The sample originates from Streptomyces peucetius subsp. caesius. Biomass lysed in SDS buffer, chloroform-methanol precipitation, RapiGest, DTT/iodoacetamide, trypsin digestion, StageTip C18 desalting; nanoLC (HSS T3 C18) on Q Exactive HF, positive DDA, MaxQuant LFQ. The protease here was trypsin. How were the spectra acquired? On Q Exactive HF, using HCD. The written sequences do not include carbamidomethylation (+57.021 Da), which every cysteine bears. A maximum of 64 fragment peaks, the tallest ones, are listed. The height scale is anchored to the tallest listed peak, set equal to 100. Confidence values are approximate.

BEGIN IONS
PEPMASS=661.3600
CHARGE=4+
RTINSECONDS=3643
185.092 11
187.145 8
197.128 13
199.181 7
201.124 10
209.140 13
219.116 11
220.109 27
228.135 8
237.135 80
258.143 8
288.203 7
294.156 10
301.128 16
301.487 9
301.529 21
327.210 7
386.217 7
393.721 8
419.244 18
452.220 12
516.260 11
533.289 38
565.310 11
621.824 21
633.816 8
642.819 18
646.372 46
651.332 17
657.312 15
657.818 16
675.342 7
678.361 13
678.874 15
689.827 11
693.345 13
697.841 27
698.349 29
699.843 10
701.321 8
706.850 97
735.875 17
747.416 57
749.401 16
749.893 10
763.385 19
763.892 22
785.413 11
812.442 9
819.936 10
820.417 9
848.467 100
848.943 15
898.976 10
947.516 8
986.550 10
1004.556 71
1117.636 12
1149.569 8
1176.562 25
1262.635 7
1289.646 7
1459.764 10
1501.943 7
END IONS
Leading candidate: VHGSALFERGETQILGVTTLNMLR
Posterior probability: 99%
Monoisotopic mass: 2641.4010 Da; Precursor error: +3.7 ppm; Intensity explained: 60%; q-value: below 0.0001; From protein: Polyribonucleotide nucleotidyltransferase (pnp, A0ABY6IDH1); Protein positions: 361-384; Precursor neutral mass: 2641.411 Da; Stretches of unproven order: V1-H2, S4-A5, F7-T12, G16-V17, L23-R24
Peak annotations: {"internal-VT": 201.124, "a2": 209.140, "internal-LN": 228.135, "b2": 237.135, "internal-GVT": 258.143, "y2": 288.203, "b3": 294.156, "y3": 419.244, "b5": 452.220, "y4-NH3": 516.260, "y4": 533.289, "b6": 565.310, "b12-H2O++": 633.816, "b12++": 642.819, "y5": 646.372, "b13-H2O++": 697.841, "b13++": 706.850, "y6": 747.416, "b14++": 763.385, "b14++ iso1": 763.892, "b15++": 819.936, "y7": 848.467, "y9-H2O": 986.550, "y9": 1004.556, "y10": 1117.636}